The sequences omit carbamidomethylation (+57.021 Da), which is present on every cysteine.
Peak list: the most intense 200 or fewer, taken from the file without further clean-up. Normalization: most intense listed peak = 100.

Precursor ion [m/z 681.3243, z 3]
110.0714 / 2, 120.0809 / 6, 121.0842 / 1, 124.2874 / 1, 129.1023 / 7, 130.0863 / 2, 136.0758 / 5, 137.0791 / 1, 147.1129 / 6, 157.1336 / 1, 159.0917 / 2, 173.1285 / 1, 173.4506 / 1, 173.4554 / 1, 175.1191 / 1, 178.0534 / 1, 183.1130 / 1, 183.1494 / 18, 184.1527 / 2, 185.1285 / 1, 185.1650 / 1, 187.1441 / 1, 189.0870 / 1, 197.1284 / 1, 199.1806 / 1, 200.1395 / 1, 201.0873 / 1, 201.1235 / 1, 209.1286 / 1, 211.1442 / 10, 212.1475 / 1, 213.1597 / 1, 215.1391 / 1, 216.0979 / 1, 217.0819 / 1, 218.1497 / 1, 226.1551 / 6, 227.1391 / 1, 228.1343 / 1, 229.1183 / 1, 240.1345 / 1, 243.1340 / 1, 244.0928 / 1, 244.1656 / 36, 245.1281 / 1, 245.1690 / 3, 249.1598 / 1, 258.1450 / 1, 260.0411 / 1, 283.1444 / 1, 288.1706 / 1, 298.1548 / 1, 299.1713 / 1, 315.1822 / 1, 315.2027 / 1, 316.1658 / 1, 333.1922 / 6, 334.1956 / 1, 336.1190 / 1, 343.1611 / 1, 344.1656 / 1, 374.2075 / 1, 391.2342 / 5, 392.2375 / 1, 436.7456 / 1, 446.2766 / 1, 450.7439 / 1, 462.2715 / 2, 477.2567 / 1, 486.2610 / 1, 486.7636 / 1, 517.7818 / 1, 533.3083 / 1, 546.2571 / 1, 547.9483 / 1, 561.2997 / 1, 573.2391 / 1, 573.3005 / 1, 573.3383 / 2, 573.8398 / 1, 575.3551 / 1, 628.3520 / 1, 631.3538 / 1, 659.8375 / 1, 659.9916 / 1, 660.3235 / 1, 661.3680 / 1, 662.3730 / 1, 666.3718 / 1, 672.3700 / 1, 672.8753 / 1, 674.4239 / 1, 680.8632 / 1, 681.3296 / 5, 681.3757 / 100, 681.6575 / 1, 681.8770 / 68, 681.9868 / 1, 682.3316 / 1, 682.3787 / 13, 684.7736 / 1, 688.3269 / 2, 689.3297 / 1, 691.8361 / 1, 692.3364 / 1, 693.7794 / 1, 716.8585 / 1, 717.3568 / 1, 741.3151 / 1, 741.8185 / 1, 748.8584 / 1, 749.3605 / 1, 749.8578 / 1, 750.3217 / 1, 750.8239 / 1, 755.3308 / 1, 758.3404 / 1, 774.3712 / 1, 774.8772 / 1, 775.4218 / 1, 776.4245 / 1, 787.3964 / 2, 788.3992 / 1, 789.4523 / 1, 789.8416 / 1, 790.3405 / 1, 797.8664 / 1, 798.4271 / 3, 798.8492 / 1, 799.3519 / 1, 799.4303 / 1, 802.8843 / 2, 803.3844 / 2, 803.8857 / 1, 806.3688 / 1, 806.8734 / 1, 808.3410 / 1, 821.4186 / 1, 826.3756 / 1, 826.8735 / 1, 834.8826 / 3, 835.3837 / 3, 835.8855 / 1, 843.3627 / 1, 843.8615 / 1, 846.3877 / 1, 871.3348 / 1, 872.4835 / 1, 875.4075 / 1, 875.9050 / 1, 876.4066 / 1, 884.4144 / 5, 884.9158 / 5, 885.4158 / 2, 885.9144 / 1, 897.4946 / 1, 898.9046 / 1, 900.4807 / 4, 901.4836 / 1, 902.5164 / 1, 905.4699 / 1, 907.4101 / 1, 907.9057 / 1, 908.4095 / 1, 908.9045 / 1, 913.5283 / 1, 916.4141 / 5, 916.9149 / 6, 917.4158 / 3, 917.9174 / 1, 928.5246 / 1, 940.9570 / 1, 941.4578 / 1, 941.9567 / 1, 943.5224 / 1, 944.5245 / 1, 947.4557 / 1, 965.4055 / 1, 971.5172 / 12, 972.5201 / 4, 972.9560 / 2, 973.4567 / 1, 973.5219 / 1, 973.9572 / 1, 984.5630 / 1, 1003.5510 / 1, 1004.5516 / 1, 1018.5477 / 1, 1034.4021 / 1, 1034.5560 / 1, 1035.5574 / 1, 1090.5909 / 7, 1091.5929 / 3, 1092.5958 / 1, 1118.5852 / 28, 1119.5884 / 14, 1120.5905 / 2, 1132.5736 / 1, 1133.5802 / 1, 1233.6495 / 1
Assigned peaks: imm(H) = 110.0714, y1-H2O = 129.1023, y1-NH3 = 130.0863, imm(Y) = 136.0758, imm(Y)+i = 137.0791, y1 = 147.1129, imm(W) = 159.0917, a2 = 183.1494, a2+i = 184.1527, b2 = 211.1442, b2+i = 212.1475, y2-H2O = 315.1822, y2-NH3 = 316.1658, y2 = 333.1922, y2+i = 334.1956, int. YGD = 336.1190, b3 = 374.2075, y3 = 446.2766, y8(2+) = 517.7818, y4 = 533.3083, b5 = 546.2571, b11(2+) = 573.2391, y12-CH4SO(2+) = 659.8375, precursor-CH4SO(3+) = 659.9916, precursor-CH4SO(3+)+i = 660.3235, y5 = 661.3680, y5+i = 662.3730, y12(2+) = 691.8361, y12(2+)+i = 692.3364, y13-CH4SO(2+) = 716.8585, y13-CH4SO(2+)+i = 717.3568, y13(2+) = 748.8584, y13(2+)+i = 749.3605, y13(2+)+2i = 749.8578, b14(2+) = 755.3308, y14-CH4SO(2+) = 774.3712, y14-CH4SO(2+)+i = 774.8772, b15-H2O(2+) = 789.8416, b15-H2O(2+)+i = 790.3405, y6 = 798.4271, b15(2+) = 798.8492, b15(2+)+i = 799.3519, y6+i = 799.4303, y15-CH4SO(2+) = 802.8843, y15-CH4SO(2+)+i = 803.3844, y15-CH4SO(2+)+2i = 803.8857, y14(2+) = 806.3688, y14(2+)+i = 806.8734, y15-NH3(2+) = 826.3756, y15-NH3(2+)+i = 826.8735, y15(2+) = 834.8826, y15(2+)+i = 835.3837, y15(2+)+2i = 835.8855, b9-H2O = 843.3627, b16-H2O(2+) = 846.3877, y16-CH4SO(2+) = 884.4144, y16-CH4SO(2+)+i = 884.9158, y16-CH4SO(2+)+2i = 885.4158, y16-CH4SO(2+)+3i = 885.9144, y7 = 897.4946, y16-H2O(2+) = 907.4101, y16-NH3(2+) = 907.9057, y16-NH3(2+)+i = 908.4095, y16-NH3(2+)+2i = 908.9045, y16(2+) = 916.4141, y16(2+)+i = 916.9149, y16(2+)+2i = 917.4158, y16(2+)+3i = 917.9174, y17-CH4SO(2+) = 940.9570, y17-CH4SO(2+)+i = 941.4578, y17-CH4SO(2+)+2i = 941.9567, y17(2+) = 972.9560, y17(2+)+i = 973.4567, y17(2+)+2i = 973.9572, y8 = 1034.5560, y8+i = 1035.5574
Suggested sequence: PLYGDNGSGM[+15.9949]HVHQSIWK
Match probability: 98%
Modified residues: oxidation on M10
Molecular formula: C90H132N26O27S
Theoretical neutral mass: 2040.9476 Da
Bonds covered: 14 of 17
Protein: Glutamine synthetase (glnA, A0AA86E056)

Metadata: Species listed for the study: Sulfurospirillum multivorans and Sulfurospirillum cavolei NBRC 109482. Conditions of this sample: material: cells; extract: crude extract, short SDS gel cleanup. Protein cleavage by trypsin. These are HCD spectra acquired on Orbitrap Fusion.